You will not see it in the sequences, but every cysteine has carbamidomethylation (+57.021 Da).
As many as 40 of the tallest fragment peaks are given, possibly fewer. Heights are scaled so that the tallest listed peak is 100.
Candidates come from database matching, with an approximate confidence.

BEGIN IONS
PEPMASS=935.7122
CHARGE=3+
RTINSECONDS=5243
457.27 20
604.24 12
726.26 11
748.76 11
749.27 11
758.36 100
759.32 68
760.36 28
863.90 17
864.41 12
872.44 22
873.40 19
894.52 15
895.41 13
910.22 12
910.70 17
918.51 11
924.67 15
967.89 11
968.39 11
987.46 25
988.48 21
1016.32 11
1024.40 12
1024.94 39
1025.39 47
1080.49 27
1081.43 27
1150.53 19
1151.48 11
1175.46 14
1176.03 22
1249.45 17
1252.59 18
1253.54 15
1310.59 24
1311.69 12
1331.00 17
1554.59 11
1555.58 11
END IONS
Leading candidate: DLHAECPAWTAGGECYDNPGFM[+15.9949]YK
Match confidence: 90%
Mods: oxidation on M22 | Elemental formula: C122H169N31O40S3 | Calculated mass: 2804.1305 Da | Share of listed intensity explained: 48% | Bond coverage: 12 of 23 | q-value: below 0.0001 | Protein match: ShKT domain-containing protein (AB1Y20_023137, A0AB34JDI6) | Taxon: Prymnesium parvum | Neutral mass: 2804.115 Da | Residues the ladder does not order: D1-C6, P7-A8, T10-A11, G13-E14, P19-G20, M22-K24
Peak annotations: 457.27 (y3); 604.24 (y4); 726.26 (b6); 749.27 (y12++); 758.36 (y6); 872.44 (y7); 894.52 (b8); 910.22 (b16++); 987.46 (y8); 1024.40 (b18++); 1080.49 (b9); 1150.53 (y9); 1151.48 (y9 iso1); 1175.46 (b21++); 1176.03 (y20-H2O++); 1252.59 (b11); 1253.54 (b11 iso1); 1310.59 (y10); 1311.69 (y10 iso1)

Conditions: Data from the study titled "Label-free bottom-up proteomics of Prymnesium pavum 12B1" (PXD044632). Organism(s): Prymnesium parvum. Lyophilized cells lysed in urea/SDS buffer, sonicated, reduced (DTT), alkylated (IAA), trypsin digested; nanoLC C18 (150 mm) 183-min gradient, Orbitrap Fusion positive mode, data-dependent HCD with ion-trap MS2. Experimental condition: strain: 12B1; material: lyophilized cell pellet; extract: tryptic peptides (urea/SDS lysate). Digestion of the proteins employed trypsin. Spectra were recorded on Orbitrap Fusion using CID fragmentation. Fragment masses are of low resolution, good to about 0.5 m/z.